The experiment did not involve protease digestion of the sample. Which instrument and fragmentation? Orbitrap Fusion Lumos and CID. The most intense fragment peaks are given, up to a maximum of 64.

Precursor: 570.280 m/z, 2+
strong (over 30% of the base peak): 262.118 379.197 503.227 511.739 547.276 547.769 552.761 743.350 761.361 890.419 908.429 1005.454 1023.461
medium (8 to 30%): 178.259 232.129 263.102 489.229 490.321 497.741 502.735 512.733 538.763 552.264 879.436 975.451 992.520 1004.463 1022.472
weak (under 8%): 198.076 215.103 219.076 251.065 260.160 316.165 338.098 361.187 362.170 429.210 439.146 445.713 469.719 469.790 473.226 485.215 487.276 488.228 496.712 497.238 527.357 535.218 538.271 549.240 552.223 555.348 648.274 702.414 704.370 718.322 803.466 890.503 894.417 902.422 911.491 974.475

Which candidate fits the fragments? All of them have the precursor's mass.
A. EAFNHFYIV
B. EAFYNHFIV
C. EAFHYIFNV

Choice C, EAFHYIFNV. Matched b and y ions by option: 2 for A, 2 for B and 8 for C.

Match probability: 99%
Assignments: 511.739 b8^2; 761.361 b6; 743.350 b6-18; 908.429 b7; 379.197 y3; 503.227 b8-17^2; 1005.454 b8-17; 890.419 b7-18; 262.118 internal-FN; 1004.463 b8-18; 232.129 y2; 1022.472 b8; 502.735 b8-18^2; 215.103 y2-17; 362.170 y3-17; 445.713 b7-18^2; 361.187 y3-18; 648.274 b5; 485.215 b4